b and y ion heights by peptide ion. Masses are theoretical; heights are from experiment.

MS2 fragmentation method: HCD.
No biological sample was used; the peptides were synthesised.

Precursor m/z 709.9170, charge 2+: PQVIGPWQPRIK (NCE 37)
[
147.11   2 y1
226.12   100 b2
260.20   1 y2
325.19   47 b3
416.30   1 y3
438.27   3 b4
462.77   2 y7(2+)
491.29   2 y8(2+)
495.29   1 b5
513.35   19 y4
547.83   1 y9(2+)
597.36   1 y10(2+)
641.41   4 y5
661.39   1 y11(2+)
778.42   1 b7
827.49   3 y6
906.48   1 b8
924.54   25 y7
981.56   59 y8
1094.65   37 y9
1193.72   29 y10
1321.77   4 y11
]

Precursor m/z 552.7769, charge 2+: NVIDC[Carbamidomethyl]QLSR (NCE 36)
[
175.12   20 y1
214.12   36 b2
262.15   9 y2
327.20   5 b3
332.17   1 y5(2+)
375.24   6 y3
503.29   5 y4
663.32   53 y5
778.35   71 y6
891.44   100 y7
990.50   2 y8
]

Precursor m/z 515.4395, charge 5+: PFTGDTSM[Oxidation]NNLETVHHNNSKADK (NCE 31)
[
147.11   27 y1
245.13   33 b2
262.14   14 y2
333.18   20 y3
346.18   17 b3
350.84   12 y9(3+)
383.86   6 y10(3+)
403.20   14 b4
417.55   8 y11(3+)
457.23   38 y8(2+)
460.56   10 y12(3+)
498.25   43 y13(3+)
518.22   68 b5
525.76   62 y9(2+)
536.27   17 y14(3+)
574.28   23 y15(3+)
575.29   24 y10(2+)
619.27   32 b6
623.30   26 y16(3+)
625.82   71 y11(2+)
690.34   100 y12(2+)
706.30   14 b7
746.88   47 y13(2+)
776.39   19 y7
803.90   21 y14(2+)
860.92   17 y15(2+)
913.45   11 y8
]

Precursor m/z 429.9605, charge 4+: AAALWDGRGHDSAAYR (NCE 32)
[
143.08   23 b2
175.12   17 y1
214.12   6 b3
338.18   3 y2
409.22   7 y3
464.21   5 y12(3+)
480.26   9 y4
501.91   8 y13(3+)
513.28   3 b5
545.26   45 y10(2+)
567.29   26 y5
602.78   59 y11(2+)
682.32   7 y6
695.82   100 y12(2+)
752.36   10 y13(2+)
876.40   3 y8
]